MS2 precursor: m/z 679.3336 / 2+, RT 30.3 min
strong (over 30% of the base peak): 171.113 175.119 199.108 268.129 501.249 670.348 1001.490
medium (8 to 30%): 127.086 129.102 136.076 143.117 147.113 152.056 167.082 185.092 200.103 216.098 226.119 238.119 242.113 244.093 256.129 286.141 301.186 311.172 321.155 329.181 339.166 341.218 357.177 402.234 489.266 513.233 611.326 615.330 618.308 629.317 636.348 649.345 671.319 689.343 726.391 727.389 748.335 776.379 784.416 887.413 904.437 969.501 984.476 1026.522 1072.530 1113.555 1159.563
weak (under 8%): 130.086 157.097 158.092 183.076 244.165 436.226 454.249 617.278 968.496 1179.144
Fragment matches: [(147.113, "y(1)+"), (244.165, "y(2)+"), (301.186, "y(3)+"), (402.234, "y(4)+"), (489.266, "y(5)+"), (618.308, "y(6)+"), (689.343, "y(7)+"), (776.379, "y(8)+"), (904.437, "y(9)+"), (1001.490, "y(10)+"), (501.249, "y(10)++"), (1072.530, "y(11)+"), (1159.563, "y(12)+"), (199.108, "b(2)+"), (286.141, "b(3)+"), (357.177, "b(4)+"), (129.102, "y(1)-H2O+"), (130.086, "y(1)-NH3+"), (887.413, "y(9)-NH3+"), (268.129, "b(3)-H2O+"), (339.166, "b(4)-H2O+"), (171.113, "a(2)+"), (329.181, "a(4)+"), (157.097, "PS-CO internal"), (167.082, "PS-H2O internal"), (185.092, "PS internal"), (216.098, "QS internal"), (226.119, "PQ internal"), (238.119, "PSA-H2O internal"), (256.129, "PSA internal"), (513.233, "PQSAE internal")]
Possible sequences:
1. TPSAPQSAESTGPK (prob. 99%)
Formula: C56H92N16O23 | Monoisotopic mass: 1356.6521 Da | Error: +0.4 ppm | Intensity explained: 58% | Backbone bonds with an ion: 12 of 13 | Protein: Ankyrin-3 (ANK3, Q12955) | Location: 2137-2150 | Order not shown by the fragments: T1-P2

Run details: Sample origin: Homo sapiens. Conditions of this sample: clinical group: histologically normal; time: fetal; material: brain; extract: basic reversed-phase peptide fractionation; method: basic reversed-phase fractionation, LTQ Orbitrap Elite; fraction: 01. Cleaved with trypsin. The fragments were produced by HCD.